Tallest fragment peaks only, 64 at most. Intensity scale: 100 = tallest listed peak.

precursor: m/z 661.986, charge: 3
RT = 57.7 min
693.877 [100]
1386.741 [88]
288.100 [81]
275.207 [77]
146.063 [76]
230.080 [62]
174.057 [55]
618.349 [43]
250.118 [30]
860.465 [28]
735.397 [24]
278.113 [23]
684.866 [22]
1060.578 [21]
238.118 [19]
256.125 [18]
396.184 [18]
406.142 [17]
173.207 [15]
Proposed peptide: [Acetyl]-MNYM[Oxidation]PGTASLIEDIDKK (90%)
PTMs: acetylation on the N-terminus and oxidation on M4; Monoisotopic mass: 1982.9329 Da; Share of listed intensity explained: 79%; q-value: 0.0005; Residues the ladder does not order: Y3-M4, P5-A8, S9-L10, I11-E12, D13-D15
Interpreted peaks: 146.063 = a1 | 174.057 = b1 | 250.118 = int. NY-CO | 275.207 = y2 | 278.113 = int. NY | 288.100 = b2 | 618.349 = y5 | 684.866 = y13-H2O 2+ | 693.877 = y13 2+ | 860.465 = y7 | 1060.578 = y9 | 1386.741 = y13

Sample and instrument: Derived from Xenopus laevis. The study asks which phosphatase dephosphorylates Arpp19 at serine 109 to release Xenopus oocytes from prophase arrest in response to progesterone, and identifies PP2A-B55δ. Proteomic analysis by LC-MS/MS was used in support of this work. Protease for the digest: trypsin. The experiment used Q Exactive Plus as its mass spectrometer.